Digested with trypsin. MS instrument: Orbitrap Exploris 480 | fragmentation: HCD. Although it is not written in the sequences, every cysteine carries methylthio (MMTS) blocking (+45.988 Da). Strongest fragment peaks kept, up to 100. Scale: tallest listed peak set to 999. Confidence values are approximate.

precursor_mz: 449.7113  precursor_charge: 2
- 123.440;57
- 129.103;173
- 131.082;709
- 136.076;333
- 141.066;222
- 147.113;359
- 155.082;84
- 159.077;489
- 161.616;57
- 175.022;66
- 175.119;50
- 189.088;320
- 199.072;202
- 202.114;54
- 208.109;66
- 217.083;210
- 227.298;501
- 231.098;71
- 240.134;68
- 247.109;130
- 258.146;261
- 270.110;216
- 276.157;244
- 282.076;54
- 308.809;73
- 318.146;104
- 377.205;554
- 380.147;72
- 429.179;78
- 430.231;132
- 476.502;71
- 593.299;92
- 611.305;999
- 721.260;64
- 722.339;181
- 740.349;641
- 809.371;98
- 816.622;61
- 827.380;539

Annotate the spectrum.
* 147.11 = y1
* 276.16 = y2
* 377.21 = y3
* 611.31 = y5
* 740.35 = y6
* 827.38 = y7
* 159.08 = b2
* 129.10 = y1-H2O
* 258.15 = y2-H2O
* 430.23 = y4-H2O
* 593.30 = y5-H2O
* 722.34 = y6-H2O
* 809.37 = y7-H2O
* 141.07 = b2-H2O
* 270.11 = b3-H2O
* 131.08 = a2
* 189.09 = internal SE-CO
* 199.07 = internal SE-H2O
* 217.08 = internal SE
* 231.10 = internal TE
* 380.15 = internal SEY
* 136.08 = Y immonium

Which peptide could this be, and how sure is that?
ASEYATEK
Estimated confidence: 0.99
Other possibilities: none found

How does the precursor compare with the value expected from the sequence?
Error +0.1 ppm vs. calculated m/z 449.7113.